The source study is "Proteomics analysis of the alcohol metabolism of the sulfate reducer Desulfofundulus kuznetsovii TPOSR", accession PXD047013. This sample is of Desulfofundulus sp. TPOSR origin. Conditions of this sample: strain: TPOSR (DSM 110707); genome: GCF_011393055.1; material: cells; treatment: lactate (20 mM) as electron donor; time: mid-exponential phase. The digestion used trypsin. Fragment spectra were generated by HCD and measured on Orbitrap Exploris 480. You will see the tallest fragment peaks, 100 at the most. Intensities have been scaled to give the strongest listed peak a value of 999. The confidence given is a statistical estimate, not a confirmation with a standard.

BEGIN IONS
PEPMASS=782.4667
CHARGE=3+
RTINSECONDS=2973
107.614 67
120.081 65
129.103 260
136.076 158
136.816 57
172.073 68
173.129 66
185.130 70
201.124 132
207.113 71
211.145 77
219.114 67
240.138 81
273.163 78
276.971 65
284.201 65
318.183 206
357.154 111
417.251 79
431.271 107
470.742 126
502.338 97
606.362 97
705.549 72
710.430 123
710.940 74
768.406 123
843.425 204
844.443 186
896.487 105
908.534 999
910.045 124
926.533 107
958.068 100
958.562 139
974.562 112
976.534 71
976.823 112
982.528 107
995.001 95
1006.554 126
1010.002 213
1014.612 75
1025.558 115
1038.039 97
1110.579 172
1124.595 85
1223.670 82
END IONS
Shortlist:
1. AFVLVPLADLAPDLVIPGRGGVR (confidence 60%)
Annotated peaks:
imm F: 120.081
b2: 219.114
b3: 318.183
b4: 431.271
y14++: 710.430
y18++: 908.534
b9: 926.533
y19++: 958.068
y19++ isotope: 958.562
y20++: 1014.612